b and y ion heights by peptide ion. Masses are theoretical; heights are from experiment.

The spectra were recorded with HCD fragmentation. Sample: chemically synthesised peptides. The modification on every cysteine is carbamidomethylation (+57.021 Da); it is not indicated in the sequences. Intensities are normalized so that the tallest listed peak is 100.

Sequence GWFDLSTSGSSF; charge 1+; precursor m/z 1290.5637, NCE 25
244.108 28 b_2
253.118 4 y_2
391.176 10 b_3
484.204 22 y_5
506.203 50 b_4
585.251 53 y_6
619.287 77 b_5
672.284 100 y_7
706.320 80 b_6
785.368 32 y_8
807.367 36 b_7
894.399 41 b_8
900.395 21 y_9
951.421 29 b_9
1038.453 55 b_10
1047.463 27 y_10
1125.485 32 b_11

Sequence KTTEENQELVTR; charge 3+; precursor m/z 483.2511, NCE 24
175.119 6 y_1
188.121 3 y_3^2
230.150 5 b_2
244.663 9 y_4^2
276.167 32 y_2
295.145 2 b_5^2
331.198 5 b_3
352.167 12 b_6^2
373.214 4 y_6^2
375.235 84 y_3
416.196 16 b_7^2
430.235 2 y_7^2
460.240 13 b_4
480.717 15 b_8^2
488.319 100 y_4
537.259 2 b_9^2
589.283 19 b_5
617.362 48 y_5
703.326 14 b_6
745.420 5 y_6
831.384 16 b_7
960.427 15 b_8
1073.511 2 b_9

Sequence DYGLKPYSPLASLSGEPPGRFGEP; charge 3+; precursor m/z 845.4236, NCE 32
116.071 27 y_1
279.098 9 b_2
336.119 27 b_3
380.193 8 y_7^2
428.719 63 y_8^2
449.203 12 y_4
511.253 14 b_9^2
567.795 6 b_10^2
603.314 6 b_11^2
646.830 5 b_12^2
662.326 5 y_6
674.351 2 b_6
759.378 29 y_7
837.414 5 b_7
856.431 100 y_8
924.446 18 b_8
985.474 6 y_9
1042.495 16 y_10
1129.527 19 y_11
1134.583 4 b_10
1205.620 4 b_11
1210.100 3 b_23^2
1292.652 3 b_12

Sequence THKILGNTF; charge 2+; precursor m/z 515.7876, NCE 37
166.086 67 y_1
239.114 100 b_2
267.134 47 y_2
325.703 4 b_6^2
367.209 29 b_3
382.724 10 b_7^2
433.248 5 b_8^2
465.264 5 y_8^2
480.293 43 b_4
551.282 3 y_5
593.377 22 b_5
650.398 21 b_6
664.366 2 y_6
764.441 19 b_7
792.461 19 y_7
865.489 5 b_8

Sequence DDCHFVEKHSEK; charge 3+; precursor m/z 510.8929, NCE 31
147.113 73 y_1
231.061 38 b_2
250.627 62 y_4^2
276.155 11 y_2
314.674 33 y_5^2
363.187 47 y_3
379.196 13 y_6^2
391.092 16 b_3
428.730 16 y_7^2
500.246 98 y_4
502.264 62 y_8^2
528.151 36 b_4
570.793 89 y_9^2
584.746 11 b_9^2
628.262 9 b_10^2
650.809 100 y_10^2
675.219 49 b_5
692.783 69 b_11^2
708.322 27 y_11^2
757.384 31 y_6
774.288 38 b_6
856.452 22 y_7
903.330 38 b_7
1003.521 18 y_8
1031.425 13 b_8

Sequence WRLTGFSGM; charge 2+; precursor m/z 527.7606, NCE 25
150.058 100 y_1
207.080 71 y_2
294.112 38 y_3
343.188 7 b_2
381.208 1 b_6^2
424.724 6 b_7^2
441.180 3 y_4
453.235 15 b_8^2
456.272 6 b_3
557.319 14 b_4
599.249 4 y_6
614.341 12 b_5
712.333 3 y_7
761.409 81 b_6
848.441 82 b_7
868.435 4 y_8
905.463 86 b_8

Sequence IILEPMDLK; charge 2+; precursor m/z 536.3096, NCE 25
227.175 54 b_2
260.197 6 y_2
302.162 1 y_5^2
340.259 7 b_3
375.224 1 y_3
423.225 3 y_7^2
469.302 5 b_4
479.768 3 y_8^2
603.317 35 y_5
732.360 16 y_6
845.444 100 y_7
958.528 7 y_8

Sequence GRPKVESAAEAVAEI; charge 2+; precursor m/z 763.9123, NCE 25
132.102 2 y_1
214.130 12 b_2
261.145 10 y_2
332.182 13 y_3
448.751 4 b_9^2
502.287 4 y_5
513.272 12 b_10^2
538.346 6 b_5
548.791 79 b_11^2
598.325 98 b_12^2
633.844 77 b_13^2
667.389 6 b_6
698.365 100 b_14^2
754.421 4 b_7
825.458 8 b_8
896.495 8 b_9
1025.537 13 b_10
1096.575 15 b_11
1195.643 27 b_12
1266.680 15 b_13

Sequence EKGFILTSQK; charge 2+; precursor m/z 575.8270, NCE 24
147.113 2 y_1
258.145 2 b_2
315.166 1 b_3
362.203 3 y_3
462.235 1 b_4
463.251 6 y_4
511.306 7 y_9^2
575.319 2 b_5
576.335 100 y_5
689.419 7 y_6
836.488 3 y_7
893.509 23 y_8

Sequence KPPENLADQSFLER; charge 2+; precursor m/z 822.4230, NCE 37
175.119 34 y_1
226.155 16 b_2
304.162 4 y_2
417.246 5 y_3
564.314 7 y_4
651.346 11 y_5
709.849 18 y_12^2
758.376 100 y_13^2
779.405 61 y_6
865.441 5 b_8
894.432 27 y_7
965.469 41 y_8
1078.553 20 y_9
1192.596 30 y_10
1227.600 2 b_11
1321.638 21 y_11
1418.691 79 y_12
1515.744 12 y_13

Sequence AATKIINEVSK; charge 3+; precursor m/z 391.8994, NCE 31
143.081 54 b_2
147.113 31 y_1
234.145 91 y_2
244.129 5 b_3
333.213 44 y_3
345.195 5 y_6^2
372.224 8 b_4
401.737 25 y_7^2
462.256 28 y_4
465.785 46 y_8^2
485.308 24 b_5
516.308 36 y_9^2
551.827 23 y_10^2
576.299 54 y_5
598.392 6 b_6
689.383 91 y_6
802.467 100 y_7
841.478 2 b_8
930.562 11 y_8

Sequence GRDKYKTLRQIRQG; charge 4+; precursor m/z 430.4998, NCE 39
204.098 7 y_2
214.130 15 b_2
329.157 45 b_3
360.199 13 y_3
435.767 22 y_7^2
457.252 48 b_4
464.281 18 y_11^3
473.283 17 y_4
486.291 100 y_8^2
550.338 90 y_9^2
601.342 16 y_5
620.315 9 b_5
631.870 18 y_10^2

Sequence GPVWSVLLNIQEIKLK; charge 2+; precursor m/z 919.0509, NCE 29
147.113 21 y_1
155.081 37 b_2
254.150 32 b_3
260.197 26 y_2
388.292 45 y_3
440.229 34 b_4
527.261 13 b_5
626.330 22 b_6
739.414 21 b_7
758.477 15 y_6
789.456 13 b_14^2
792.480 61 y_13^2
852.498 13 b_8
871.561 18 y_7
985.604 70 y_8
1098.688 90 y_9
1211.772 100 y_10
1310.841 36 y_11
1397.873 74 y_12
1583.952 30 y_13